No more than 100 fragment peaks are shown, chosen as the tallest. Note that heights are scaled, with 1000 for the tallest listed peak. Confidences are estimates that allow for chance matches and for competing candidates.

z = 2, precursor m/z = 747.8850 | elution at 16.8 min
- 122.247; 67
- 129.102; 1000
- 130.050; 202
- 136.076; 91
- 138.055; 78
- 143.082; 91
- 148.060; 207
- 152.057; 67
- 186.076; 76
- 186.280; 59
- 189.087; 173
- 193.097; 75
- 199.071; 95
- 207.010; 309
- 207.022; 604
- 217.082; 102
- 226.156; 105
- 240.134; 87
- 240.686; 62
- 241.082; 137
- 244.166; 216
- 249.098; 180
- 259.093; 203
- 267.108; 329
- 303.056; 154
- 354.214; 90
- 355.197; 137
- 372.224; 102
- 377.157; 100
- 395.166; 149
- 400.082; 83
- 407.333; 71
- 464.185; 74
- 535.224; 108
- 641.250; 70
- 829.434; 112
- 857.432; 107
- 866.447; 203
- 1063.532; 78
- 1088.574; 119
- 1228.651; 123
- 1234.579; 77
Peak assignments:
m/z 244.166: y2
m/z 372.224: y3
m/z 829.434: y7
m/z 1228.651: y11
m/z 267.108: b2
m/z 395.166: b3
m/z 129.102: y1-H2O
m/z 226.156: y2-H2O
m/z 354.214: y3-H2O
m/z 355.197: y3-NH3
m/z 249.098: b2-H2O
m/z 377.157: b3-H2O
m/z 464.185: b4-H2O
m/z 535.224: b5-H2O
Possible peptides:
1. EHQSALEEAKQPK: high, 90%
Explained intensity: 43% | Cleavages seen: 5 of 12 | Taxon: Homo sapiens | Precursor neutral mass: 1493.755 Da

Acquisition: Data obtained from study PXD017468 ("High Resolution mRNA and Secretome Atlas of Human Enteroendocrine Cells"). The sample under study is from Homo sapiens. Sample details: material: organoid conditioned medium; treatment: forskolin; dose: 10 µM; time: 24 h secretion after 5 days differentiation; extract: 10 kDa filtrate, endogenous peptides. The protease here was trypsin. Acquired on Q Exactive HF with HCD.